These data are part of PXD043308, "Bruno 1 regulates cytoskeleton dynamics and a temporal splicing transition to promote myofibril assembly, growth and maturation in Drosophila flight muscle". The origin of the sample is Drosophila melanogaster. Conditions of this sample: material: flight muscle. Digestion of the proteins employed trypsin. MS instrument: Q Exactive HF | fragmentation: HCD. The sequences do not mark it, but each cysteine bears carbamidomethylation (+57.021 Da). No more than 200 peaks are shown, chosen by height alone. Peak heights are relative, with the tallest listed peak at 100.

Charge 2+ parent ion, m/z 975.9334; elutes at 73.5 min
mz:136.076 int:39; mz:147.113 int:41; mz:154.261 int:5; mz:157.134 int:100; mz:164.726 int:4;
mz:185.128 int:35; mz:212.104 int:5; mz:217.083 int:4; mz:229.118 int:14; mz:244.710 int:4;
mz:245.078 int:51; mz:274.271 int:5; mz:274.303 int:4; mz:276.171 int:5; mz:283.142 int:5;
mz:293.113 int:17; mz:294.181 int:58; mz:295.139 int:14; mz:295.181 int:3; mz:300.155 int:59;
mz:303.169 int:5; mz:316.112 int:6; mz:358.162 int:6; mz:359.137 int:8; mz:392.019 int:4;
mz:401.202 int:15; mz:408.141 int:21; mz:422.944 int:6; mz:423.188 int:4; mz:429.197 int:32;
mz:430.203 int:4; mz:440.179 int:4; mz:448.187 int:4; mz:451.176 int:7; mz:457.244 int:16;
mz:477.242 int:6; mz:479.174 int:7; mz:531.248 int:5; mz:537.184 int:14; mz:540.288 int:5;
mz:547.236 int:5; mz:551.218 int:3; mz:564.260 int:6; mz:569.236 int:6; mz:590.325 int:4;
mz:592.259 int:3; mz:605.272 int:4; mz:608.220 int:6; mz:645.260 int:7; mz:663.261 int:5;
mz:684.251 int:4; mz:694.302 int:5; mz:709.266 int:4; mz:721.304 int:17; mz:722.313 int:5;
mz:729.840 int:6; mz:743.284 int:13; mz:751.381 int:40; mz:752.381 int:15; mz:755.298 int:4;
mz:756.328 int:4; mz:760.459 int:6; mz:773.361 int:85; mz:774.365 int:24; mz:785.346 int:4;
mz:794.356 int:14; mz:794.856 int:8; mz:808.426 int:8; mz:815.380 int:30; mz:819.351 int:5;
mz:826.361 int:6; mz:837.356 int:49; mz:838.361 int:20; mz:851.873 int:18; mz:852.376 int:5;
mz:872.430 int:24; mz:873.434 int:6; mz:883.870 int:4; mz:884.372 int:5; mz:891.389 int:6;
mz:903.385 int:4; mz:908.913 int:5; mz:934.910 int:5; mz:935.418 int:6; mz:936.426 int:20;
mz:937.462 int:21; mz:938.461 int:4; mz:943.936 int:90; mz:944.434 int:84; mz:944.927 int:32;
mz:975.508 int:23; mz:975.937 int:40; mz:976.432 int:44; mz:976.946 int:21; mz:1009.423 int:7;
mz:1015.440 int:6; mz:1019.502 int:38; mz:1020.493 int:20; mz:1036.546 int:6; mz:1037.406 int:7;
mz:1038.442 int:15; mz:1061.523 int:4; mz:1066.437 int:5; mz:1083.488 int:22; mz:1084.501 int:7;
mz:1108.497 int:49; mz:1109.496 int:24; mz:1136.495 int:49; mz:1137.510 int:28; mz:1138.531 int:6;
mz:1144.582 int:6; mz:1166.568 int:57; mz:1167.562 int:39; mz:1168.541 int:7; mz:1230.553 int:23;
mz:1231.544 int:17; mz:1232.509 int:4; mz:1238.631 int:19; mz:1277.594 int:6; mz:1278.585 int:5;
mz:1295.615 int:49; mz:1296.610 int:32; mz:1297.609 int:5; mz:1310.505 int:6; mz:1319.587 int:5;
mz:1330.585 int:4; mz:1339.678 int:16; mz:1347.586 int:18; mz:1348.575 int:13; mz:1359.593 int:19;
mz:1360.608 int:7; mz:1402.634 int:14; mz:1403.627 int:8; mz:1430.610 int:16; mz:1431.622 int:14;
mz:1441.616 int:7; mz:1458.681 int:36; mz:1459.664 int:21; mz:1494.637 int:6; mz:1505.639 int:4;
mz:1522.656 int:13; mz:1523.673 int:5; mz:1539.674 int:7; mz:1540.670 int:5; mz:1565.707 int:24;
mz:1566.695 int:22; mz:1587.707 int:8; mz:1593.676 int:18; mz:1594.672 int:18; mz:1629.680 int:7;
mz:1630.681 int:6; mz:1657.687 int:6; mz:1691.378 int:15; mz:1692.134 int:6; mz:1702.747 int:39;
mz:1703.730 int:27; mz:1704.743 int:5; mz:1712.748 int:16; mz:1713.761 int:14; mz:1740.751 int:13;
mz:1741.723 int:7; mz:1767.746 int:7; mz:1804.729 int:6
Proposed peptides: no confident match